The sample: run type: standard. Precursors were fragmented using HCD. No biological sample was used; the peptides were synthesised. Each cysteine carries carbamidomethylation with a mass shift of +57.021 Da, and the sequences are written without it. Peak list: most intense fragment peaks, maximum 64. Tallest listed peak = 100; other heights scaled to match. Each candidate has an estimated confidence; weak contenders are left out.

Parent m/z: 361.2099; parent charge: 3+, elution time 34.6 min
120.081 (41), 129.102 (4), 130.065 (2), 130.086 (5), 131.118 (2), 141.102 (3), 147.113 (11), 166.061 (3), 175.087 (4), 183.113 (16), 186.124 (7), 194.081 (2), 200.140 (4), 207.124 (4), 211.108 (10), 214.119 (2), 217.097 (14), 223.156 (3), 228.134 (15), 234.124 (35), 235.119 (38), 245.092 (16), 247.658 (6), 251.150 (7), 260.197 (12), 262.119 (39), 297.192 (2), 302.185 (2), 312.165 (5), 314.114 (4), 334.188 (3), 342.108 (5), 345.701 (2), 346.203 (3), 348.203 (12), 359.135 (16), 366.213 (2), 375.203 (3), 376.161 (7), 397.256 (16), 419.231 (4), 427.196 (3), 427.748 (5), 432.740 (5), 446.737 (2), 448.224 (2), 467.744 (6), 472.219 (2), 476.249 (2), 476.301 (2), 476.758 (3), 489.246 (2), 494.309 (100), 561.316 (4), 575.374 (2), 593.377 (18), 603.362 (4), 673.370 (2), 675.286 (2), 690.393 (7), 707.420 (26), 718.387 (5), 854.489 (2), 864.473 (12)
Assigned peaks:
* 147.113 = y1
* 260.197 = y2
* 397.256 = y3
* 494.309 = y4
* 247.658 = y4++
* 593.377 = y5
* 297.192 = y5++
* 707.420 = y6
* 854.489 = y7
* 427.748 = y7++
* 228.134 = b2
* 375.203 = b3
* 489.246 = b4
* 129.102 = y1-H2O
* 130.086 = y1-NH3
* 476.301 = y4-H2O
* 690.393 = y6-NH3
* 345.701 = y6-NH3++
* 419.231 = y7-NH3++
* 211.108 = b2-NH3
* 472.219 = b4-NH3
* 200.140 = a2
* 186.124 = NV-CO internal
* 207.124 = PH-CO internal
* 214.119 = NV internal
* 223.156 = HI-CO internal
* 234.124 = NF-CO internal
* 235.119 = PH internal
* 251.150 = HI internal
* 262.119 = NF internal
* 334.188 = VPH internal
* 348.203 = PHI internal
* 376.161 = NFN internal
* 120.081 = F immonium
Candidate: LNFNVPHIK
Conf.: confident, 99%
Monoisotopic mass: 1080.6080 Da
Explained intensity: 75%
Backbone bonds with an ion: 7 of 8
Neutral mass: 1080.608 Da